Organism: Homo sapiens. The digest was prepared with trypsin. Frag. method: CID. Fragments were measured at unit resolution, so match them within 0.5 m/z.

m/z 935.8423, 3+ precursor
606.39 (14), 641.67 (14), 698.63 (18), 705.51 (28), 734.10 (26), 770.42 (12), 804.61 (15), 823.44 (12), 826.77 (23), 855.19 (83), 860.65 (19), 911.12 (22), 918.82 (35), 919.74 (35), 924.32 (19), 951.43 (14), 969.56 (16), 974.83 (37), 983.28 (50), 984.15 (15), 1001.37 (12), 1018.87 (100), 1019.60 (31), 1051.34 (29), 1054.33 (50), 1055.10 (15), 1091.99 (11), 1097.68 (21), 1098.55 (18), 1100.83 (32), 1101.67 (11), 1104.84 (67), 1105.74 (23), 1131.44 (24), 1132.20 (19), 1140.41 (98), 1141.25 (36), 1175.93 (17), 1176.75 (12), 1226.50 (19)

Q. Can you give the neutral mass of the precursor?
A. Neutral mass: 2804.505 Da; formula: (m/z − 1.00728) × 3.

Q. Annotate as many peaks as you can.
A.
y3 606.39
y4 705.51
y5 804.61
y10 2+ 641.67
y11 2+ 698.63
y12 2+ 734.10
y14 2+ 826.77
y15 2+ 855.19
y16 2+ 918.82
y17 2+ 983.28
y18 2+ 1018.87
y19 2+ 1054.33
y20 2+ 1104.84
y21 2+ 1140.41
y22 2+ 1175.93
y23 2+ 1226.50
y24 3+ 860.65
b8 770.42
b10 969.56
b11 1097.68
b21 2+ 1001.37
b22 2+ 1051.34
b23 2+ 1100.83
b9-H2O 823.44
b10-H2O 951.43
b11 isotope 1098.55

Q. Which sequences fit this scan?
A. LLQTAATAAQQGGQANHPTAAVVTEK[TMT6plex]
Certainty: confident

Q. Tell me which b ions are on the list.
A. b8, b10, b11, b21, b22 and b23.

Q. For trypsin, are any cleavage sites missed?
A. Missed sites: 0.